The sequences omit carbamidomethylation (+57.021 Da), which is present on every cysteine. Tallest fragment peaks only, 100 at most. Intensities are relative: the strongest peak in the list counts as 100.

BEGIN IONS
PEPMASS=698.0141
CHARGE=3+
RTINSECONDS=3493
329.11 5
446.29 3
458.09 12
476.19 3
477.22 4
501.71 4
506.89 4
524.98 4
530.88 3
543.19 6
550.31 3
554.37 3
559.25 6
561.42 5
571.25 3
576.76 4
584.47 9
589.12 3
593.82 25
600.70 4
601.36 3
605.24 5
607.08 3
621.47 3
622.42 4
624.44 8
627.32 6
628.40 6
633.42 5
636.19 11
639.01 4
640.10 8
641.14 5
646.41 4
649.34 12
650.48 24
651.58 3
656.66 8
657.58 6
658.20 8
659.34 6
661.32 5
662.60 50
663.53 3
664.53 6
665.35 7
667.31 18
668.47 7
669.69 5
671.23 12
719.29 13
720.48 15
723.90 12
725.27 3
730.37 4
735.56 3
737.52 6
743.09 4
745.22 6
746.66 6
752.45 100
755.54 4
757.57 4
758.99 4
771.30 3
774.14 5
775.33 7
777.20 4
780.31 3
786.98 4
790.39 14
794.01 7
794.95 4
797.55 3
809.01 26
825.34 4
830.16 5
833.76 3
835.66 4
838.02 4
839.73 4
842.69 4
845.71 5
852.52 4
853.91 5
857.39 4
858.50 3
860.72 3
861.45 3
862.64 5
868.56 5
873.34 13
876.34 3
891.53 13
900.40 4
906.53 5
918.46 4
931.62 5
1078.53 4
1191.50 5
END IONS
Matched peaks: [(458.09, "b4-H2O"), (476.19, "b4"), (593.82, "y10++"), (636.19, "y16+++"), (649.34, "y17-H2O+++ or y17-NH3+++"), (650.48, "y11++"), (723.90, "y12++"), (752.45, "y13++"), (809.01, "y14++"), (873.34, "y15++"), (906.53, "b8")]
ID: EGCEIGFIPSPVKLENM[Oxidation]R (85%)
Monoisotopic mass: 2091.0129 Da; Precursor mass error: +3.6 ppm; Matched intensity: 32%; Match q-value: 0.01; Measured neutral mass: 2091.020 Da; Residues whose order the peaks leave open: E1-G2, P9-R18

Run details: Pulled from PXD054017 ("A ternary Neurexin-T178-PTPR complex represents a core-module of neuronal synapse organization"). The study's record names Mus musculus and Rattus norvegicus. Multi-epitope affinity purifications with many antibodies against synaptic proteins, using solubilized mouse brain membranes, were analysed by label-free MS to map trans-synaptic protein networks; IgG and target-knockout APs serve as negative controls. Knockdown of the tetraspanin T178B in cultured neurons tested its role in the Neurexin-T178-PTPR core module. Conditions of this sample: material: brain membrane fraction; treatment: affinity purification with anti-CAC1E; method: Orbitrap Elite, CID top10. The protease used was trypsin. The fragmentation method was CID. Fragments were measured at unit resolution, so match them within 0.5 m/z.